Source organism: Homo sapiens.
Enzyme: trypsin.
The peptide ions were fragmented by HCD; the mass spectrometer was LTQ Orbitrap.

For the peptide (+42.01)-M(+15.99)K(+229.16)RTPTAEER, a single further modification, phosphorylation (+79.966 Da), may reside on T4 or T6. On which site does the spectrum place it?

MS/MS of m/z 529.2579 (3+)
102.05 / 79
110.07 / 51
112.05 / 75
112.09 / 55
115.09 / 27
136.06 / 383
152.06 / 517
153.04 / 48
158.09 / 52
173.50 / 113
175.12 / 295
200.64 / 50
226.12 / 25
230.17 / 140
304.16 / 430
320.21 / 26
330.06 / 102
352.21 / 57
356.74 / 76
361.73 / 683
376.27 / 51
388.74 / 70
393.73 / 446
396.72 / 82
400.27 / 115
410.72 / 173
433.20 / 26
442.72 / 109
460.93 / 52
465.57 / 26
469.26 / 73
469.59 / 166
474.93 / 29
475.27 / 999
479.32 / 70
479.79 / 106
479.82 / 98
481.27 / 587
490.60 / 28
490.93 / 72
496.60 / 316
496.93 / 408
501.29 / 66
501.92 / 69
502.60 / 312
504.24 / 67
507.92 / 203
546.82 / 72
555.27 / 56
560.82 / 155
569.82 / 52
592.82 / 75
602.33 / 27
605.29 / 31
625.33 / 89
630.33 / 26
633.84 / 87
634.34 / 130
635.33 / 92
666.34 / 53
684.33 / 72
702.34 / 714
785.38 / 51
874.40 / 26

Ion(s) b4^2 at 442.72, y5 at 605.29 and y6 at 702.34: match for T4, no match for T6. (+42.01)-M(+15.99)K(+229.16)RT(+79.97)PTAEER, with T4 as the site.

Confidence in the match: 0.99
Peak assignments: y6 702.34; b4-H3PO4^2 393.73; y2 304.16; precursor-H3PO4^3 13C 496.93; precursor-H3PO4^3 496.60; y1 175.12; precursor-CH4SO^3 507.92; tag ion 230.17; b4^2 442.72; Imm-E 102.05; b8-H3PO4^2 592.82; y6-H2O 684.33; y4 504.24; b3^2 352.21; Imm-R-NH3 112.09; y1-NH3 158.09; y7-H3PO4 785.38; y5 605.29; y3 433.20